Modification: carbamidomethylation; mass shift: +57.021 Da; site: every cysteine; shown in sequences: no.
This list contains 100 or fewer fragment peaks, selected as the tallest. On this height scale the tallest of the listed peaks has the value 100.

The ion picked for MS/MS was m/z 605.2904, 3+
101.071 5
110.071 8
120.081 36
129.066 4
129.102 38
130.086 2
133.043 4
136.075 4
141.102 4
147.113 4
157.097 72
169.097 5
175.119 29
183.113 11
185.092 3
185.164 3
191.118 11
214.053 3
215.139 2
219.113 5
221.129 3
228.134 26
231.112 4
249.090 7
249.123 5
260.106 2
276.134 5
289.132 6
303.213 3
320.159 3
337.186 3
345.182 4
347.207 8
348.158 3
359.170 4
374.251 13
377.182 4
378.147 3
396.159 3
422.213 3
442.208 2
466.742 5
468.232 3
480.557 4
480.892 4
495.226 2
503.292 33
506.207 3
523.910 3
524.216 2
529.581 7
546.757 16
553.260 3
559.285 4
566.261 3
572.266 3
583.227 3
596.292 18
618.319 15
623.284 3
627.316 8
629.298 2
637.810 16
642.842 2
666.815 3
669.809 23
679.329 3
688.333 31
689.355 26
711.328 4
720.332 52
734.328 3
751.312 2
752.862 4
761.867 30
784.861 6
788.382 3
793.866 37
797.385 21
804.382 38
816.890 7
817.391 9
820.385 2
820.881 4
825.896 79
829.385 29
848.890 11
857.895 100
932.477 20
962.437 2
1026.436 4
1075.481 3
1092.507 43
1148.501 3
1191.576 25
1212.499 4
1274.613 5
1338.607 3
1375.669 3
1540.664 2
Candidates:
* VGAFTM(ox)VCKDADEAKR: 0.99
Modified residues: oxidation on M6
Molecular formula: C75H124N22O26S2
Calculated monoisotopic mass: 1812.8499 Da
Error: -0.3 ppm
Backbone bonds with an ion: 15 of 15
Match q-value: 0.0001
Peak annotations:
* 175.119 = y1
* 303.213 = y2
* 374.251 = y3
* 503.292 = y4
* 618.319 = y5
* 689.355 = y6
* 345.182 = y6(2+)
* 804.382 = y7
* 932.477 = y8
* 466.742 = y8(2+)
* 1092.507 = y9
* 546.757 = y9(2+)
* 1191.576 = y10
* 596.292 = y10(2+)
* 1338.607 = y11
* 669.809 = y11(2+)
* 720.332 = y12(2+)
* 793.866 = y13(2+)
* 529.581 = y13(3+)
* 829.385 = y14(2+)
* 553.260 = y14(3+)
* 857.895 = y15(2+)
* 572.266 = y15(3+)
* 157.097 = b2
* 228.134 = b3
* 623.284 = b6
* 1075.481 = y9-NH3
* 1274.613 = y11-CH4SO
* 637.810 = y11-CH4SO(2+)
* 688.333 = y12-CH4SO(2+)
* 711.328 = y12-H2O(2+)
* 761.867 = y13-CH4SO(2+)
* 784.861 = y13-H2O(2+)
* 797.385 = y14-CH4SO(2+)
* 825.896 = y15-CH4SO(2+)
* 848.890 = y15-H2O(2+)
* 559.285 = b6-CH4SO
* 129.102 = a2
* 101.071 = int. GA-CO
* 129.066 = int. GA
* 191.118 = int. AF-CO
* 219.113 = int. AF
* 221.129 = int. FT-CO
* 231.112 = int. FT-H2O
* 249.090 = int. TM(ox)
* 249.123 = int. FT
* 260.106 = int. VC
* 276.134 = int. GAF
* 289.132 = int. CK
* 320.159 = int. AFT
* 348.158 = int. TM(ox)V
* 377.182 = int. GAFT
* 378.147 = int. FTM(ox)-H2O
* 396.159 = int. FTM(ox)
* 495.226 = int. FTM(ox)V
* 120.081 = imm(F)
* 133.043 = imm(C(cam))

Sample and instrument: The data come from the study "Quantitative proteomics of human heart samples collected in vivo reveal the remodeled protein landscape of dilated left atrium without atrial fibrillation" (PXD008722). Taxon: Homo sapiens. Sample details: material: right atrium biopsy; clinical group: mitral valve regurgitation; fraction: 3. The digestion used trypsin. Mass spectrometer Q Exactive, fragmentation HCD.